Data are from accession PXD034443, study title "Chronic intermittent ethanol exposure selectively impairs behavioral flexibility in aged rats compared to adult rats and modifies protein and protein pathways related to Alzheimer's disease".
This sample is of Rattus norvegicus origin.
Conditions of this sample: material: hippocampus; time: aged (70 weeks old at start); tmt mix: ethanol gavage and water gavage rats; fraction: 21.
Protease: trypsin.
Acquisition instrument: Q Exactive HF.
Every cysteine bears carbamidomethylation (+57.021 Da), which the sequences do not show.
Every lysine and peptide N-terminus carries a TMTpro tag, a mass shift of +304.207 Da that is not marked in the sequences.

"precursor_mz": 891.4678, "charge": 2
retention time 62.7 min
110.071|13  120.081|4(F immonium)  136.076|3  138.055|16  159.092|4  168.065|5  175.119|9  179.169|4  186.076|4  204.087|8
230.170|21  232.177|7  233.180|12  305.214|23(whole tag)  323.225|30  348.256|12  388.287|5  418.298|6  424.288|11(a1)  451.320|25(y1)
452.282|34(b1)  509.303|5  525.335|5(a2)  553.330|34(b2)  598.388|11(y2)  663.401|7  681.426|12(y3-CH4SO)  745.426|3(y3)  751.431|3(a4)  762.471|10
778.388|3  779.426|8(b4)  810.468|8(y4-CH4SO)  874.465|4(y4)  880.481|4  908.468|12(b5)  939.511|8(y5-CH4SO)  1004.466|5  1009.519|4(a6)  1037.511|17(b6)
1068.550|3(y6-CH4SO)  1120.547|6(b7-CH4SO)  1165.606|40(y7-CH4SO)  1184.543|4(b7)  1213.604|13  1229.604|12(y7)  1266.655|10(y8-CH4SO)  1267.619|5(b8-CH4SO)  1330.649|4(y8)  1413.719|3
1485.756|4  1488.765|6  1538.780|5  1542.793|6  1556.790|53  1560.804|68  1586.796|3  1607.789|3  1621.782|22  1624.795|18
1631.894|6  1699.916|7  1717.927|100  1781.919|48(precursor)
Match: FTPEEEM[+15.9949]FK (0.99)
Formula: C69[13C]14H126N12[15N]4O24S | Calculated mass: 1780.9203 Da | Mass error: +0.4 ppm | Explained intensity: 41% | Backbone bonds with an ion: 7 of 8 | Residues the ladder does not order: P3-E4